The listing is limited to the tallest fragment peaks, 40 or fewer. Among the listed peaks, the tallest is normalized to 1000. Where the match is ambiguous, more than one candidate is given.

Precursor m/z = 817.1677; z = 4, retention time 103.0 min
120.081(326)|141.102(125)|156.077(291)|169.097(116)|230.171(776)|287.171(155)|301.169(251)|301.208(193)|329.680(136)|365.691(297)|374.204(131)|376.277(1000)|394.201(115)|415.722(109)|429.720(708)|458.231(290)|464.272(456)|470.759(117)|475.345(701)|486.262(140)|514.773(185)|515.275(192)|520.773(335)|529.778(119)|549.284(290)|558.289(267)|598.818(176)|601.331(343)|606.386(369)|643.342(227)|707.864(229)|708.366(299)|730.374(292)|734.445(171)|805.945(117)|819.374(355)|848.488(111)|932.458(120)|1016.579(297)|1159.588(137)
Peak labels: 376.277 = y(1) | 475.345 = y(2) | 606.386 = y(3) | 734.445 = y(4) | 848.488 = y(5) | 1016.579 = y(7) | 301.208 = b(1) | 464.272 = b(2) | 601.331 = b(3) | 301.169 = b(3)++ | 730.374 = b(4) | 365.691 = b(4)++ | 429.720 = b(5)++ | 486.262 = b(6)++ | 529.778 = b(7)++ | 707.864 = b(10)++ | 520.773 = b(7)-H2O++ | 141.102 = int. PA-CO | 169.097 = int. PA | 120.081 = F immonium | 230.171 = tag ion | 708.366 = b(10)++ 13C
ID: (tmt)-AYHEQLSVAE(cam)ITNAC(cam)FEPANQMVK(tmt) 0.25; alternatively (tmt)-AYHE(cam)QLSVAEITNAC(cam)FEPANQMVK(tmt) 0.15
The peaks do not settle the modification site.
Observed mass: 3264.642 Da

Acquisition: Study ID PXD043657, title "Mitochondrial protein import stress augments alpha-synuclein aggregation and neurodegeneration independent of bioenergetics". The material is from Mus musculus. Recorded for this sample: material: spinal cord, Triton X-100 insoluble fraction; extract: 0.5% Triton X-100 insoluble fraction. enzyme=trypsin. Instrument = Orbitrap Fusion Lumos.